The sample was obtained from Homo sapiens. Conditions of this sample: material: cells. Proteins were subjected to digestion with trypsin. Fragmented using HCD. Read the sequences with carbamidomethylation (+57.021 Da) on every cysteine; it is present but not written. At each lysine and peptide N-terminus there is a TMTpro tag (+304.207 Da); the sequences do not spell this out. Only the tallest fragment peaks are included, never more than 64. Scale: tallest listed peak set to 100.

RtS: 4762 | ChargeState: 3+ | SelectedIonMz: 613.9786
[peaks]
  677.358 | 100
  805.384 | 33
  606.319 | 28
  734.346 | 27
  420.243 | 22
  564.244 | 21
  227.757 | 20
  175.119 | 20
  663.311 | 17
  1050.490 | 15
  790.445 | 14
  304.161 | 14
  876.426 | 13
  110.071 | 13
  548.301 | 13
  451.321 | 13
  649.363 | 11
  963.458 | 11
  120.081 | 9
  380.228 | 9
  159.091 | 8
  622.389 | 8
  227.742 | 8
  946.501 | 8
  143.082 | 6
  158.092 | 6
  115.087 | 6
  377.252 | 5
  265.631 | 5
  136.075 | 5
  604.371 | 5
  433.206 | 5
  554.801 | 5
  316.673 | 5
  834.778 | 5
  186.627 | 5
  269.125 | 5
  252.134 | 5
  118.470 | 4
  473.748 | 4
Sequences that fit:
1. DWALSSAAAVMEER - near certain
Calculated mass: 1838.9157 Da
Mass error: -1.0 ppm
Backbone bonds with an ion: 13 of 13
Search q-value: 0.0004
Source protein: Centrosomal protein of 170 kDa (CEP170, Q5SW79)
Protein's organism: Homo sapiens
Order taken from the database: none
Fragment ions:
175.119  y1
304.161  y2
433.206  y3
564.244  y4
663.311  y5
734.346  y6
805.384  y7
876.426  y8
963.458  y9
1050.490  y10
420.243  b1
606.319  b2
677.358  b3
790.445  b4
158.092  y1-NH3
946.501  b6-H2O
649.363  a3
115.087  int. AA-CO
143.082  int. AA
159.091  W immonium